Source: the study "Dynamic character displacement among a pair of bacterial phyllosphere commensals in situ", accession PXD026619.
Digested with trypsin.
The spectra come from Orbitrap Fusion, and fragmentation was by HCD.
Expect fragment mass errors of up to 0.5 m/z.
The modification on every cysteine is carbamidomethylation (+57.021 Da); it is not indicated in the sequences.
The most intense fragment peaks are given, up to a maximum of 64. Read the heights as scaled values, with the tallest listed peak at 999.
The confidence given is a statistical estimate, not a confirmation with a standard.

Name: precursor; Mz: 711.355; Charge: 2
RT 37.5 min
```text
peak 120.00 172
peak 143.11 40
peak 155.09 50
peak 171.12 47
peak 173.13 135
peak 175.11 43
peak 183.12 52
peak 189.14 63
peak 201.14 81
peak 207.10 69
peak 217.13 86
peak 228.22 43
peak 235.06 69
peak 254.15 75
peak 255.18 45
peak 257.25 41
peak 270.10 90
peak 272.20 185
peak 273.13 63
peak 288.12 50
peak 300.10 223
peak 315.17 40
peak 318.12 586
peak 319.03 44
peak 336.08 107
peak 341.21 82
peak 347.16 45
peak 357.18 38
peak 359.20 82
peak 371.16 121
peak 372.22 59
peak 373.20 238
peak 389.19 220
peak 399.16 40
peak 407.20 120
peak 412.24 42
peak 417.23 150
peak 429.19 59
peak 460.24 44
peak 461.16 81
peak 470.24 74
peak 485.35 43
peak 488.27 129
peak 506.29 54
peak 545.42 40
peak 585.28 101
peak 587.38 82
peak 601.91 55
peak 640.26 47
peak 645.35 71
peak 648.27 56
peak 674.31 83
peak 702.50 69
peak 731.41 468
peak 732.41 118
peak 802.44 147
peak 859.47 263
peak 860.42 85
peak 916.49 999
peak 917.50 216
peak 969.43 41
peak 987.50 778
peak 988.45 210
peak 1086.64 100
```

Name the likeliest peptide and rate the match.
* FSTVAGGAGSVDTPR	almost certain, 99%

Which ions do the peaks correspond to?
175.11 y1
207.10 a2
217.13 b2-18
235.06 b2
254.15 y2-18
272.20 y2
318.12 b3-18
336.08 b3
373.20 y3
407.20 a4
417.23 b4-18
470.24 y4-18
488.27 y4 or b5-18
506.29 b5
545.42 b6-18
585.28 y13-18^2+
587.38 y5
674.31 y6
702.50 precursor-18^2+
731.41 y7
732.41 y7 isotope
802.44 y8
859.47 y9
860.42 y9 isotope
916.49 y10
917.50 y10 isotope
969.43 y11-18
987.50 y11
988.45 y11 isotope
1086.64 y12

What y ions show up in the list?
y1, y2, y3, y5, y6, y7, y8, y9, y10, y11 and y12.

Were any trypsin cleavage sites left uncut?
Missed sites: 0.

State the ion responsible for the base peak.
m/z 916.49 corresponds to y10, i.e. the last 10 residues (GGAGSVDTPR), charge 1+.

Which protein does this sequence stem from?
Catalase (GGR46_004898, A0A7W6JXF3, Sphingomonas kyeonggiensis), residues 110 to 124; number of other genes with the same peptide: 1.